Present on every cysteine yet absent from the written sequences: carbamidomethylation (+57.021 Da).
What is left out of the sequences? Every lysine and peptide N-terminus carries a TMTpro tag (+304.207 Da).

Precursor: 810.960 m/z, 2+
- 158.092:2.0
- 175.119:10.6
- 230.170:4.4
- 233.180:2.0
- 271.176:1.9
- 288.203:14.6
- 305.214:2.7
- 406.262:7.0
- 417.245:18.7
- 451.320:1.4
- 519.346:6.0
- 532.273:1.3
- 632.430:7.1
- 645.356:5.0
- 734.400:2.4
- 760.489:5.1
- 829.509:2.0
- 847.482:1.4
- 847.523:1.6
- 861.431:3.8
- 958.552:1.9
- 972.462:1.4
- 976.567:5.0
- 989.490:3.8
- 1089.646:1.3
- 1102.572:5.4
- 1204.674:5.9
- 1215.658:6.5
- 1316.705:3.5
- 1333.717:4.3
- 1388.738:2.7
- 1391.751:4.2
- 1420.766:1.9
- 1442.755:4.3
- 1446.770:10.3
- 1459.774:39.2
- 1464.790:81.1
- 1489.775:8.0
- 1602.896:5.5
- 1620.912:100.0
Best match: TLLQSELDELR
Chance of being right: 99%
Lower-ranked matches: none
Modified residues: only the fixed ones; Explained intensity: 57%; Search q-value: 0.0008; Organism: Python bivittatus
Assigned peaks: 158.092 = y1-NH3 | 175.119 = y1 | 271.176 = y2-NH3 | 288.203 = y2 | 305.214 = tag ion | 406.262 = b1 | 417.245 = y3 | 519.346 = b2 | 532.273 = y4 | 632.430 = b3 | 645.356 = y5 | 760.489 = b4 | 829.509 = b5-H2O | 847.523 = b5 | 861.431 = y7 | 958.552 = b6-H2O | 972.462 = y8-NH3 | 976.567 = b6 | 989.490 = y8 | 1089.646 = b7 | 1102.572 = y9 | 1204.674 = b8 | 1215.658 = y10 | 1333.717 = b9 | 1620.912 = prec

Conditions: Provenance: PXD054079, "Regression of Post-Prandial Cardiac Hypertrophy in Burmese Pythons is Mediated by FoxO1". Species sampled: Python bivittatus. Experimental condition: material: heart ventricle tissue; mixed: pooled feeding timepoints (TMT multiplex). Cleavage enzyme: trypsin. Mass spectrometer: Q Exactive HF-X. Charge deconvolution was applied to those fragments whose charge was readable.